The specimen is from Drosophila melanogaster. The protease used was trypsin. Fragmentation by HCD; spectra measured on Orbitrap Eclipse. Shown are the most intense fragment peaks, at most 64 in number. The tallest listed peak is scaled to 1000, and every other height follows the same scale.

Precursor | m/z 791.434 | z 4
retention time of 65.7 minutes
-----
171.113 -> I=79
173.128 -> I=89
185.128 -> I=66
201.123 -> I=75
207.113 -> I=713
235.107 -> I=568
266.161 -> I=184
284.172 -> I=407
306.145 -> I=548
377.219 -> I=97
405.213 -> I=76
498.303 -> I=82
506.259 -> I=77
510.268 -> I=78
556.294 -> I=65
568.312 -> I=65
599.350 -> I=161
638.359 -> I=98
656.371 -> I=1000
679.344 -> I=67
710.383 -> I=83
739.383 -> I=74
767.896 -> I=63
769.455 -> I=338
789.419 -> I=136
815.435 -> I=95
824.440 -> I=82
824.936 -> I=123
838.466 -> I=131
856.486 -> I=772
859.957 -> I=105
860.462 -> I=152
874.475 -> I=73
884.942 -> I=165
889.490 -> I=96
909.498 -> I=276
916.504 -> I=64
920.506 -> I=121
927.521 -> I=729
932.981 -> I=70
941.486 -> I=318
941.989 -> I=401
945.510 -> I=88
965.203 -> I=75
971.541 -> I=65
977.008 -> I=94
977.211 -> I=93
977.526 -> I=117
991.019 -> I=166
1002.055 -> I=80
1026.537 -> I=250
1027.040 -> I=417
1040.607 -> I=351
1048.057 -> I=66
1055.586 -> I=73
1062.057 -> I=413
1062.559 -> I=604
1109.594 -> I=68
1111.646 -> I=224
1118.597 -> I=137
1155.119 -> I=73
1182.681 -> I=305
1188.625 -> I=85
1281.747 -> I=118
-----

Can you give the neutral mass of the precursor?
The expression (m/z − 1.00728) × 4 evaluates to 3161.707 Da.

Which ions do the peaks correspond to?
y(2) +HK at 284.172, y(4) +TI at 498.303, y(5) +T at 599.350, y(6) +G at 656.371, y(7) +L at 769.455, y(8) +S at 856.486, y(9) +A at 927.521, y(10) +L at 1040.607, y(11) +A at 1111.646, y(12) +A at 1182.681, y(13) +V at 1281.747, b(2) +AY at 235.107, b(3) +A at 306.145, b(4) +V at 405.213, b(5) +T at 506.259, b(16)^2 at 884.942, b(17)^2 +I at 941.486, b(18)^2 +V at 991.019, b(19)^2 +A at 1026.537, b(20)^2 +A at 1062.057, b(21)^2 +L at 1118.597, y(2)-H2O at 266.161, y(6)-H2O at 638.359, b(17)-NH3^2 at 932.981, b(21)-H2O^2 at 1109.594, b(23)-H2O^2 at 1188.625, a(2) at 207.113, a(4) at 377.219, int. AV at 171.113, int. VT-CO at 173.128, int. AL at 185.128, int. VT at 201.123, b(17)^2 M+1 at 941.989, b(19)^2 M+1 at 1027.040, b(20)^2 M+1 at 1062.559

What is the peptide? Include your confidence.
1) AYAVTGQTYSRKVDVEIVAALASLGTTIHK (99%)